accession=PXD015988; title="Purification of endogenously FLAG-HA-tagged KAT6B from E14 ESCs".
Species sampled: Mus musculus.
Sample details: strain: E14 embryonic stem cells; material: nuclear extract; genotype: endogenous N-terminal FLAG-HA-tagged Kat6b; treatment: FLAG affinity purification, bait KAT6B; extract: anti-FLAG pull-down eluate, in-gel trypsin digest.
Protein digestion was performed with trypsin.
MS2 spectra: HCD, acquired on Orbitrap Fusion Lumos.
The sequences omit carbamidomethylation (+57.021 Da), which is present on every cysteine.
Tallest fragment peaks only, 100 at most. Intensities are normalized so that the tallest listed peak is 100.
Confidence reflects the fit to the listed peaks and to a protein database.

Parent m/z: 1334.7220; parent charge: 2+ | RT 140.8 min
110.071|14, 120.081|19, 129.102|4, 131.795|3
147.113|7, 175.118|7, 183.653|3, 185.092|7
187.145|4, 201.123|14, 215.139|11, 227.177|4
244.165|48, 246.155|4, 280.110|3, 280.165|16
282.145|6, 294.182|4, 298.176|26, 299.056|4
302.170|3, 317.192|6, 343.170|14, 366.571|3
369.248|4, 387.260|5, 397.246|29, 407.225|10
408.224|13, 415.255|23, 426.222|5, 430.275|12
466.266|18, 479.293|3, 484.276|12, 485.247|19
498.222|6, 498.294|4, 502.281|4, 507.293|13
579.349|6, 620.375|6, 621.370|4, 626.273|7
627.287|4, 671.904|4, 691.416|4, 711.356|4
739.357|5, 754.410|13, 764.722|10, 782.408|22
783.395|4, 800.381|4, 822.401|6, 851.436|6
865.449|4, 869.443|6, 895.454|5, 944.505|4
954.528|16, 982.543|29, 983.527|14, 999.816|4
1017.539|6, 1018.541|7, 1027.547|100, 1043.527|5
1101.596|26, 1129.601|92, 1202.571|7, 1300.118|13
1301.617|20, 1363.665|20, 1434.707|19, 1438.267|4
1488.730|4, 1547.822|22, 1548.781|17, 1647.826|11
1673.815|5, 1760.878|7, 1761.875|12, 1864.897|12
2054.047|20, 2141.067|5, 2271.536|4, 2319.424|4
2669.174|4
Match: LTTVISPPVNVIASCVNCLTVLAAR
Confidence in the match: 90%
Formula: C116H202N32O35S2
Precursor error: -5.9 ppm
Bond coverage: 11 of 24
Neutral mass: 2667.429 Da
Labelled peaks:
| m/z | ion |
|---|---|
| 175.118 | y1 |
| 187.145 | a2 |
| 215.139 | b2 |
| 246.155 | y2 |
| 282.145 | int(SPP) |
| 294.182 | int(PPV) |
| 298.176 | b3-H2O |
| 302.170 | int(TTV) |
| 317.192 | y3 |
| 387.260 | a4 |
| 397.246 | b4-H2O |
| 408.224 | int(PPVN) |
| 415.255 | b4 |
| 430.275 | y4 |
| 507.293 | int(PPVNV) |
| 620.375 | int(PPVNVI) |
| 1017.539 | y9 |
| 1018.541 | y19-H2O^2 |
| 1027.547 | y19^2 |
| 1363.665 | y12 |
| 1434.707 | y13 |
| 1547.822 | y14 |